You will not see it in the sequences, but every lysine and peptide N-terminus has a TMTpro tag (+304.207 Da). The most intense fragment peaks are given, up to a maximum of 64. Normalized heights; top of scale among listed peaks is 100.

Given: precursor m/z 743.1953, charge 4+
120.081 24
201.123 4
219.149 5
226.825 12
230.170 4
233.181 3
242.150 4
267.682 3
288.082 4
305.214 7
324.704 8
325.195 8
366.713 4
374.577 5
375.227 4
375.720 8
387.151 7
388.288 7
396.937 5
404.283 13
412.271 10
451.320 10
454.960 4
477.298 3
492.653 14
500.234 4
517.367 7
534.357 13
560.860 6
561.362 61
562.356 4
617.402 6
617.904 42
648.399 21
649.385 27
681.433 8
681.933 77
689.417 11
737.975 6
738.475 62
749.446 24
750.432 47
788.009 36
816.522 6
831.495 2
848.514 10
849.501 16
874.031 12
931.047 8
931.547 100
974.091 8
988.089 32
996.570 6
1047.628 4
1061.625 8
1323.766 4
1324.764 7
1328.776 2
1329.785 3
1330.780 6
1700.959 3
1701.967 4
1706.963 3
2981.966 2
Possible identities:
1. VLGDKIQLVGDDLFVTNT(-18.01)K | fairly confident
Chemical formula: C117[13C]21H228N26[15N]6O38; Theoretical neutral mass: 2968.7419 Da; Mass error: +3.4 ppm; Share of listed intensity explained: 69%; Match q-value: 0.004; Measured neutral mass: 2968.752 Da
Peak annotations:
m/z 120.081: imm(F)
m/z 201.123: internal VT
m/z 242.150: internal IQ
m/z 267.682: y2 2+
m/z 288.082: internal GDD
m/z 305.214: cleaved tag
m/z 324.704: y3 2+
m/z 366.713: y4-NH3 2+
m/z 375.227: y4 2+
m/z 387.151: internal VGDD
m/z 404.283: b1
m/z 451.320: y1
m/z 517.367: b2
m/z 534.357: y2
m/z 561.362: b5 2+
m/z 617.904: b6 2+
m/z 648.399: y3
m/z 681.933: b7 2+
m/z 689.417: b4
m/z 738.475: b8 2+
m/z 749.446: y4
m/z 788.009: b9 2+
m/z 816.522: b10 2+
m/z 831.495: y5-NH3
m/z 848.514: y5
m/z 874.031: b11 2+
m/z 931.547: b12 2+
m/z 988.089: b13 2+
m/z 1061.625: b14 2+

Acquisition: Digested with trypsin. The instrument used was Orbitrap Fusion Lumos.